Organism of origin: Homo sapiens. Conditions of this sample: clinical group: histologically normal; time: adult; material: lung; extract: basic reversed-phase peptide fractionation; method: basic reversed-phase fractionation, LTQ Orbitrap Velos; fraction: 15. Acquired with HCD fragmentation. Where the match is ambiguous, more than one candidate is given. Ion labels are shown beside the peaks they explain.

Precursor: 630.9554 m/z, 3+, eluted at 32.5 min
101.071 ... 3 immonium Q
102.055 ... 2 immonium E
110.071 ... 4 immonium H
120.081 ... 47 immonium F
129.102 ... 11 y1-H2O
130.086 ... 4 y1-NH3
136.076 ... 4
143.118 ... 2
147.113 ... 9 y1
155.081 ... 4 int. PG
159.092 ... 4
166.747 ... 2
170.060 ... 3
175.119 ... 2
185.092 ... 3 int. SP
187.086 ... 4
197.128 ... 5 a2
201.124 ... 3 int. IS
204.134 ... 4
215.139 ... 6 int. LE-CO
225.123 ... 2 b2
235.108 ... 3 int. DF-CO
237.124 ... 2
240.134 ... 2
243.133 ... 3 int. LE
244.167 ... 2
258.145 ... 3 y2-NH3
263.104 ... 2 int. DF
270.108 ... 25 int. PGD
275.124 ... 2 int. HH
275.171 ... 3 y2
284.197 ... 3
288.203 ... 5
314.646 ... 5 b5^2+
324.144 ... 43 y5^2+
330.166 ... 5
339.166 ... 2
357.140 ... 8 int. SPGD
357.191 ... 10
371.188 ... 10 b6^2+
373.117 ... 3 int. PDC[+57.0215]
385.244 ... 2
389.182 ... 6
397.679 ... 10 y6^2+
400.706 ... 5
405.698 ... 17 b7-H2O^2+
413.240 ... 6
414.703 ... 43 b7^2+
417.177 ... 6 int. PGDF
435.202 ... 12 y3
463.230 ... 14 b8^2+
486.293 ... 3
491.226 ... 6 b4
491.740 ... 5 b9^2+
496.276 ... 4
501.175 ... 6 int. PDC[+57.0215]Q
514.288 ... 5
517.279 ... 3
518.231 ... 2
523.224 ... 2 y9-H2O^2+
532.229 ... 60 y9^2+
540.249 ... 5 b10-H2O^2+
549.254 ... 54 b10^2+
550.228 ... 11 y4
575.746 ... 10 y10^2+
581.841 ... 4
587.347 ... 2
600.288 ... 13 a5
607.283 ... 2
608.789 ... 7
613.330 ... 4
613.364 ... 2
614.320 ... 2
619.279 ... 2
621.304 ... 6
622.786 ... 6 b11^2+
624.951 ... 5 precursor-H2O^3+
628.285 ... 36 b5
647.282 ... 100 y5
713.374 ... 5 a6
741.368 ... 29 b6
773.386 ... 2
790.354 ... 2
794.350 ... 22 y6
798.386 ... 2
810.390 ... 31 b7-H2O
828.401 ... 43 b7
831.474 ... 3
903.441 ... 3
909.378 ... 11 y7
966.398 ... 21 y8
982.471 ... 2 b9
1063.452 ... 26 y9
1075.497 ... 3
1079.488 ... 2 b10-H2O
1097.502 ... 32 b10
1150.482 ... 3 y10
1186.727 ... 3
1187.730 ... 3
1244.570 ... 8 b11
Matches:
#1 [-17.0265]-QLEHHISPGDFPDC[+57.0215]QK (0.99)
Elemental formula: C82H119N23O27S; Precursor mass error: +4.1 ppm; Share of listed intensity explained: 86%; Backbone bonds with an ion: 13 of 15; Protein: EH domain-containing protein 2 (EHD2, Q9NZN4); Protein positions: 343-358; Taxon: Homo sapiens